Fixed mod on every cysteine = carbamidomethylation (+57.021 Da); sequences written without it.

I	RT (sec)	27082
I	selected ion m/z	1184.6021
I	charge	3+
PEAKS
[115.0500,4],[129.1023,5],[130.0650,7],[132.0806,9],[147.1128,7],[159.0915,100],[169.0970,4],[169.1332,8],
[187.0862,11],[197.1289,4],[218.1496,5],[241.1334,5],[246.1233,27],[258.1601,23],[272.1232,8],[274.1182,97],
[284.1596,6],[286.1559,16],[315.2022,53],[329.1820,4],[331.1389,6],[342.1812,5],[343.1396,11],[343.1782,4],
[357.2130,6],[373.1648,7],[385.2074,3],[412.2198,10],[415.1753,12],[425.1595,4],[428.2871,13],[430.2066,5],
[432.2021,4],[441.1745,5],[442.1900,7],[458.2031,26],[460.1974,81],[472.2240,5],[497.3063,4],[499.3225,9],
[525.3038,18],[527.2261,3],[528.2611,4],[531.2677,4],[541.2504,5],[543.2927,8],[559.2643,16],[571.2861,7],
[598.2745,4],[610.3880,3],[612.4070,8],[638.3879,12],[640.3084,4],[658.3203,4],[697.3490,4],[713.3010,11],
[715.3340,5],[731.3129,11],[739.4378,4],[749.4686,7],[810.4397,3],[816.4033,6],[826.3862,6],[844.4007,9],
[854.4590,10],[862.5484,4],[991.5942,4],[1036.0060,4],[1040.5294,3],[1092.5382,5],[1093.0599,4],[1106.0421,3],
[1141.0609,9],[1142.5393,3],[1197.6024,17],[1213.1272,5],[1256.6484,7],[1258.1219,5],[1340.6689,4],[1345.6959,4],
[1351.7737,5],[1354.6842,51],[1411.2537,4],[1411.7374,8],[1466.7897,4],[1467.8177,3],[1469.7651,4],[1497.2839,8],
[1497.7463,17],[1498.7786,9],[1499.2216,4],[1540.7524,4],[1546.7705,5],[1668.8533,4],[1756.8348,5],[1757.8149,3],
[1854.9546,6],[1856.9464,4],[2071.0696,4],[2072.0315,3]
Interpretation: SWWVGDIPVSGALLTDWSDDTMKELHLAIPAK - confident, 99%
Modified residues: none
Calculated mass: 3550.7806 Da
Precursor mass error: +1.1 ppm
Explained intensity: 72%
Taxon: Homo sapiens
Fragment assignments: y1 (147.1128), y2 (218.1496), y3 (315.2022), y4 (428.2871), y5 (499.3225), y6 (612.4070), y7 (749.4686), y8 (862.5484), y9 (991.5942), y12 (1351.7737), y13 (1466.7897), y15 (1668.8533), y16 (1854.9546), y18²⁺ (1036.0060), y19²⁺ (1092.5382), y22²⁺ (1213.1272), y23²⁺ (1256.6484), y25²⁺ (1354.6842), y26²⁺ (1411.2537), y28²⁺ (1497.2839), b2 (274.1182), b3 (460.1974), b4 (559.2643), b6 (731.3129), b7 (844.4007), b9 (1040.5294), y1-H2O (129.1023), y25-H2O²⁺ (1345.6959), b3-H2O (442.1900), b4-H2O (541.2504), b5-H2O (598.2745), b6-H2O (713.3010), b7-H2O (826.3862), a2 (246.1233), a3 (432.2021), a4 (531.2677), a7 (816.4033), int PA (169.0970), int PV-CO (169.1332), int PV (197.1289), int WV-CO (258.1601), int VGD (272.1232), int PVS (284.1596), int WV (286.1559), int SGAL (329.1820), int WVG (343.1782), int WW (373.1648), int VGDI (385.2074), int PVSGA (412.2198), int WVGD (458.2031), int PVSGAL (525.3038), imm. W (159.0915)

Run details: The sample derives from Homo sapiens. Sample conditions: material: ejaculated spermatozoa. Protease for the digest: trypsin. Fragmentation | HCD.